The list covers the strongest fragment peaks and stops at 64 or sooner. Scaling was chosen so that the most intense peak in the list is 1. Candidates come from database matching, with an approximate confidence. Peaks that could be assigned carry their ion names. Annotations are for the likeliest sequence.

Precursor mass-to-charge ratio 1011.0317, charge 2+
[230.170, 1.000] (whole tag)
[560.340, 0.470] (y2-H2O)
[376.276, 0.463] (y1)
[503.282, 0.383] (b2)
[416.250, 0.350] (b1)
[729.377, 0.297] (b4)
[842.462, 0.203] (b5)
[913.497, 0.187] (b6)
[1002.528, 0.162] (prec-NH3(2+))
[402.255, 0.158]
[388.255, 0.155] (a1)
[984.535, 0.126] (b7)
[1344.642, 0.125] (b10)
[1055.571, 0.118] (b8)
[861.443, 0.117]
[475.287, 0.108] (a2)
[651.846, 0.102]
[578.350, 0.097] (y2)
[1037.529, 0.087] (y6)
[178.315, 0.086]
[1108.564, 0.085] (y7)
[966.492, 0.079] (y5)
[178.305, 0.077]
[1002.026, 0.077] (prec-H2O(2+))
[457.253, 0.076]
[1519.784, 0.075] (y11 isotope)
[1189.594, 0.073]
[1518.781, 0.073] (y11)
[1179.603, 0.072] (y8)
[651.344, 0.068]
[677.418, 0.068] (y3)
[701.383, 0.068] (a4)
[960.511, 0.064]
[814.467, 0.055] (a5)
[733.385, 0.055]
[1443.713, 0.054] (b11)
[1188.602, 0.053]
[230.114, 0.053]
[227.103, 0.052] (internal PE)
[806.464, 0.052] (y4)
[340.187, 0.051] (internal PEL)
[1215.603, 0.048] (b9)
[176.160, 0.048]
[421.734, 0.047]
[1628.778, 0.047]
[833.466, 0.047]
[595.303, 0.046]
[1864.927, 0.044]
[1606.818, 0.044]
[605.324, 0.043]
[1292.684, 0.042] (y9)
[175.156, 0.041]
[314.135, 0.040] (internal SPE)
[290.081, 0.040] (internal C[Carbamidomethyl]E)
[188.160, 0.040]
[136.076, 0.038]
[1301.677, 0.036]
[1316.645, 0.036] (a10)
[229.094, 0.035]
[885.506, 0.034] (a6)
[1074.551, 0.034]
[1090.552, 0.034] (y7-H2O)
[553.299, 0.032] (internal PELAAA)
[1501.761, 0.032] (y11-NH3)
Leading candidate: [TMT6plex]-WSPELAAAC[Carbamidomethyl]EVW[Oxidation]K[TMT6plex] (0.90)
Modified residues: a TMT 6/10/11-plex tag on the N-terminus, carbamidomethylation on C9, oxidation on W12 and a TMT 6/10/11-plex tag on K13
Molecular formula: C87[13C]8H143N19[15N]2O25S
Calculated monoisotopic mass: 2020.0494 Da
Share of listed intensity explained: 78%
Cleavages seen: 11 of 12
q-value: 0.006
Order taken from the database: P3-E4

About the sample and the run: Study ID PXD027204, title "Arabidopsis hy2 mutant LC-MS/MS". The sample derives from Arabidopsis thaliana. Recorded for this sample: strain: Col-4; material: seedlings; genotype: wild type; medium: half-strength Murashige and Skoog, 1% sucrose, agar; fraction: 5. Protease for the digest: trypsin. The spectra come from Orbitrap Fusion Lumos, and fragmentation was by HCD.